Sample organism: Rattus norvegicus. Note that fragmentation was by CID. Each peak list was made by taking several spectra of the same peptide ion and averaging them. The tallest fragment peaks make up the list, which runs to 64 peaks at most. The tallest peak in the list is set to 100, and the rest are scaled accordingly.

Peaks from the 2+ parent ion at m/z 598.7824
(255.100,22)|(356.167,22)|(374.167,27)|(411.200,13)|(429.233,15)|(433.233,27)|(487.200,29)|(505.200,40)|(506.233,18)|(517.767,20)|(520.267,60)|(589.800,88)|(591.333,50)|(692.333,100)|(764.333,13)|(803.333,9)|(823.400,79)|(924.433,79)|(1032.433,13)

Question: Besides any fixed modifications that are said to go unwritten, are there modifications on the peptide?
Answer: No, none.

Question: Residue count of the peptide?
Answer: Length: 12 residues.

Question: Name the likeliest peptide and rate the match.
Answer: GSQTMTASGTQK
Certainty: confident
Close rivals: none

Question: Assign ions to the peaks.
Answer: b3-H2O at 255.100 | b4-H2O at 356.167 | b4 at 374.167 | y4 at 433.233 | b5-H2O at 487.200 | b5 at 505.200 | y10-H2O^2 at 517.767 | y5 at 520.267 | precursor-H2O^2 at 589.800 | y6 at 591.333 | y7 at 692.333 | b8 at 764.333 | b9-H2O at 803.333 | y8 at 823.400 | y9 at 924.433 | b11-H2O at 1032.433

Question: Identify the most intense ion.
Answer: The signal at m/z 692.333 corresponds to y7, namely the last 7 residues (TASGTQK), charge 1+.